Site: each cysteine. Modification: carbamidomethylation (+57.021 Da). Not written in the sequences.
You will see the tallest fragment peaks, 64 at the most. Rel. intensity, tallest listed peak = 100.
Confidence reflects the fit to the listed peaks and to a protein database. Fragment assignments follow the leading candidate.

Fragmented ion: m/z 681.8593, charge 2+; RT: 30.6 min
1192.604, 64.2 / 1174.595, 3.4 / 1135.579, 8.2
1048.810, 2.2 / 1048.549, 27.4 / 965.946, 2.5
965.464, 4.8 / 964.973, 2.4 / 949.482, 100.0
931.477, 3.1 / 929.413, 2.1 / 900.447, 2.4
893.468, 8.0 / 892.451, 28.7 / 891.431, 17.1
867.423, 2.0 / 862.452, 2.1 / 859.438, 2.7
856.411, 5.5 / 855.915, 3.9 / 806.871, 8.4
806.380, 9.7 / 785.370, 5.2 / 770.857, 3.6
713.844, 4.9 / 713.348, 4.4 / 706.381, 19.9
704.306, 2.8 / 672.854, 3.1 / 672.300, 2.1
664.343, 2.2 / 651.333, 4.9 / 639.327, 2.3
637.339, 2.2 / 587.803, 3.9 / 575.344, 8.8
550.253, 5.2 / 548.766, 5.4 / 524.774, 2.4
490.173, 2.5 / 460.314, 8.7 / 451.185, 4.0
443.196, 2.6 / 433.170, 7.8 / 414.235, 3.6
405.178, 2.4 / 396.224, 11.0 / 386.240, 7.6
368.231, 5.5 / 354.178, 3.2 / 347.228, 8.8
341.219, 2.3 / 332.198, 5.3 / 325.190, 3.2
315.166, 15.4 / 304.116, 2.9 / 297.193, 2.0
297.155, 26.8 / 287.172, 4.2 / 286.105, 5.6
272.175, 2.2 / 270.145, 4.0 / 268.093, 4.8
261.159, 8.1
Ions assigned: 347.228 = y3, 460.314 = y4, 575.344 = y5, 706.381 = y6, 892.451 = y7, 949.482 = y8, 1048.549 = y9, 524.774 = y9^2, 1135.579 = y10, 1192.604 = y11, 315.166 = b4, 414.235 = b5, 931.477 = y8-18, 1174.595 = y11-18, 587.803 = y11-18^2, 637.339 = y12-18^2, 297.155 = b4-18, 396.224 = b5-18, 639.327 = b7-18, 287.172 = a4, 386.240 = a5, 672.854 = prec-18^2, 490.173 = internal-GWMD
Matches:
  AVGSVGWMDLTVK (prob. 99%)
Modifications: none
Formula: C61H99N15O18S
Theoretical neutral mass: 1361.7013 Da
Backbone bonds with an ion: 9 of 12
Source protein: Glyoxalase family protein (MXAN_6707, Q1CXP9)
Taxon: Myxococcus xanthus
Neutral mass: 1361.704 Da
Cleavage: one end was not made by the enzyme

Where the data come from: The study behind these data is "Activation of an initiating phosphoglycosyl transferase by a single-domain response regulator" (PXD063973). The sample was obtained from Myxococcus xanthus DK 1622. The sample: strain: DK1622 background; material: cells. Proteolysis: trypsin. Which instrument and fragmentation? Orbitrap Exploris 480 and HCD.